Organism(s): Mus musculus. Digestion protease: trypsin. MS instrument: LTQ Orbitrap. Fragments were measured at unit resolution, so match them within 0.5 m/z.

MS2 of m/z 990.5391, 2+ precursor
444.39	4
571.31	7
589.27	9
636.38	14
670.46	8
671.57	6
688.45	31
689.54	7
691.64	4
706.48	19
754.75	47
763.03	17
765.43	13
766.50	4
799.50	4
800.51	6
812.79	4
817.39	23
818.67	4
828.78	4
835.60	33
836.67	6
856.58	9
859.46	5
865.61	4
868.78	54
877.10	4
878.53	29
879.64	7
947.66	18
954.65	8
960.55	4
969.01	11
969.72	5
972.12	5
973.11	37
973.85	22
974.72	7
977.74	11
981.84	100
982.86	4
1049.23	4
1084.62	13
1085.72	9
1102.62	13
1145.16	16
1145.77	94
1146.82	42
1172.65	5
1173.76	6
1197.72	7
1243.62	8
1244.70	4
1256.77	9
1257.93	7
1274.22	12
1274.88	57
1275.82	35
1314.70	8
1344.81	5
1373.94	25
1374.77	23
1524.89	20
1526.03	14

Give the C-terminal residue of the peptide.
K (lysine).

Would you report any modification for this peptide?
Modified: yes (a heavy SILAC label on K5 and a heavy SILAC label on K18).

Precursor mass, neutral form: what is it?
1979.064 Da, from (m/z − 1.00728) × 2.

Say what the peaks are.
ion	m/z
y6	636.38
y7	765.43
y8	878.53
y9	977.74
y11	1145.77
y12	1274.88
y13	1373.94
y14^2	754.75
y16^2	868.78
b6	706.48
b7	835.60
b10	1102.62
b12	1344.81
y9-NH3	960.55
y12-H2O	1256.77
b5-H2O	589.27
b6-H2O	688.45
b7-H2O	817.39
b7-NH3	818.67
b10-H2O	1084.62
b11-H2O	1197.72
precursor-H2O^2	981.84
y7 M+1	766.50
b7 M+1	836.67
y8 M+1	879.64
y11 M+1	1146.82
y12 M+1	1275.82
y13 M+1	1374.77

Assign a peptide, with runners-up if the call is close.
EDLDK(+6.02)VEPAVIEAQNAVK(+6.02) - 99%